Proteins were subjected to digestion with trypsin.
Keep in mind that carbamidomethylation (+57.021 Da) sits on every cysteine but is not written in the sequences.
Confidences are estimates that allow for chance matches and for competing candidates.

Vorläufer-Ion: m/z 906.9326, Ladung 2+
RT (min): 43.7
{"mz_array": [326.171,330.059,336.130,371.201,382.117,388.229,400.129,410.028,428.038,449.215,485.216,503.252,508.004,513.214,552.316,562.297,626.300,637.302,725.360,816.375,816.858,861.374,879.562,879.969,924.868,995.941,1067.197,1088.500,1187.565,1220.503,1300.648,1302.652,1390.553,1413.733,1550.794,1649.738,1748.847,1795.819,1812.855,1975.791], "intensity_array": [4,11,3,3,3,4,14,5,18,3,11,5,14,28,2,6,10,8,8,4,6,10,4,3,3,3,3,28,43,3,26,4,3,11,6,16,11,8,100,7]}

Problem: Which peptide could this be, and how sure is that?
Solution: M[Oxidation]DHIIVNIENDDVNR (99%)

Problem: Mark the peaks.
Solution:
ion	m/z
precursor+	1812.855
y(10)+	1187.565
b(4)+	513.214
y(9)+	1088.500
y(11)+	1300.648
b(3)+	400.129
a(4)+	485.216
y(12)+	1413.733
b(5)+	626.300
y(7)+	861.374
b(6)+	725.360
y(13)+	1550.794
b(5)-CH4SO+	562.297
y(4)+	503.252
y(3)+	388.229
b(3)-CH4SO+	336.130
b(3)-H2O+	382.117
b(4)-CH4SO+	449.215
y(3)-NH3+	371.201

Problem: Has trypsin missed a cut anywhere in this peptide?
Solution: No.

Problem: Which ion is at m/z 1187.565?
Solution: The m/z 1187.565 peak is y(10)+, meaning the last 10 residues (VNIENDDVNR), charge 1+.